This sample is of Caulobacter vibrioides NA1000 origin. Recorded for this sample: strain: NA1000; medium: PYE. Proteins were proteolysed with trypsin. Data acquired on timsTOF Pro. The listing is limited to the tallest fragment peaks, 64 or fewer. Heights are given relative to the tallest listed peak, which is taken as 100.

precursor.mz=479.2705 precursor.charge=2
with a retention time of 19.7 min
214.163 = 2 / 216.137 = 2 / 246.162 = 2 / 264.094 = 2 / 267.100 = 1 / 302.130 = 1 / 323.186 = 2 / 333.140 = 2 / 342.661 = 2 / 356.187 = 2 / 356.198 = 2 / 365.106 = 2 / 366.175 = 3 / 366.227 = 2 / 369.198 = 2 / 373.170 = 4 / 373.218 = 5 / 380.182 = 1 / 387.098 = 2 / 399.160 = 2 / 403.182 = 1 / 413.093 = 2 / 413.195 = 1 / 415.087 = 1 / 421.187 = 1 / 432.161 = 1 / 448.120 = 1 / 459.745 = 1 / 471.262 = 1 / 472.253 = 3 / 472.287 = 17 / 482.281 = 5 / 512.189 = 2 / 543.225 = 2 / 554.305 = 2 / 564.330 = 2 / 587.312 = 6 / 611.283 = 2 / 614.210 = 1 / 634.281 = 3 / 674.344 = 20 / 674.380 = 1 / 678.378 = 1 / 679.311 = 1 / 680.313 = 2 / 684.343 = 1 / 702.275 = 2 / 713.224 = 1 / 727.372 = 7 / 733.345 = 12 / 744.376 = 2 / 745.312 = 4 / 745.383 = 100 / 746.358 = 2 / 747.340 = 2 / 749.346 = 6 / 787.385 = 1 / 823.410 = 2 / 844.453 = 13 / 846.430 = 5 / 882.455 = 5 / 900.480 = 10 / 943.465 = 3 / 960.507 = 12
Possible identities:
  IVASDVPTR (confidence 0.99)
Modified residues: none
Formula: C41H72N12O14
Precursor error: -2.8 ppm
Intensity explained: 56%
Bond coverage: 6 of 8
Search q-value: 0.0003
Protein match: protein O-GlcNAc transferase (CCNA_01164, A0A0H3C799)
Location: 404-412
Taxon: Caulobacter vibrioides
Precursor neutral mass: 956.526 Da
Order not fixed by the main ion series: P7-R9
Interpreted peaks: y3 at 373.218, y4 at 472.287, y5 at 587.312, y6 at 674.344, y7 at 745.383, y8 at 844.453, y7-H2O at 727.372, internal-VASD at 373.170